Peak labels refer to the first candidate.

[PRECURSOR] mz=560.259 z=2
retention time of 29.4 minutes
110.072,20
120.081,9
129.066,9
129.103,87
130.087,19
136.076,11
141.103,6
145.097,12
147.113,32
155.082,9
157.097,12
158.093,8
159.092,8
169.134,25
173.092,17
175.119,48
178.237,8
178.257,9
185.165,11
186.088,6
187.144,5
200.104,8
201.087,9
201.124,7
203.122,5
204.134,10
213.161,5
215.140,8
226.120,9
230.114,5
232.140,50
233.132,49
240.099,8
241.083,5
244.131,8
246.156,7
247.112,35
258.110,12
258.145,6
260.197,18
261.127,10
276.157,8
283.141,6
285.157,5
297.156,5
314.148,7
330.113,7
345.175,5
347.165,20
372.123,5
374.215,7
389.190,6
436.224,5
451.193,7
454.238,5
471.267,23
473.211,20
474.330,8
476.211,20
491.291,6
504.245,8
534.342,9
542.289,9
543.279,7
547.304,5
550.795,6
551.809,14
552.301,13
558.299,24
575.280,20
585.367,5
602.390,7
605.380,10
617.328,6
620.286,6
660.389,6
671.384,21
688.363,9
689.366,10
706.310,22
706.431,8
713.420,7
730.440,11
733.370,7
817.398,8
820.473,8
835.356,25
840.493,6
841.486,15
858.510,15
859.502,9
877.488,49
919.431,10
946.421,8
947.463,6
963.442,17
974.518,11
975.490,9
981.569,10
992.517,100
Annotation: 175.119 [y1], 232.140 [y2], 347.165 [y3], 476.211 [y4], 575.280 [y5], 835.356 [y7], 157.097 [b2], 285.157 [b3], 158.093 [y1-NH3], 473.211 [y8-H2O++], 129.103 [a2]
Suggested sequence: GVQEMVEDGR, probability 0.99
Modified residues: none
Elemental formula: C44H74N14O18S
Matched intensity: 23%
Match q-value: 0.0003
Observed mass: 1118.503 Da

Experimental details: Organism(s): Moorella thermoacetica ATCC 39073. Conditions of this sample: strain: ATCC 39073. Protease for the digest: trypsin. Instrument used: Orbitrap Fusion Lumos. Fragmentation used: HCD.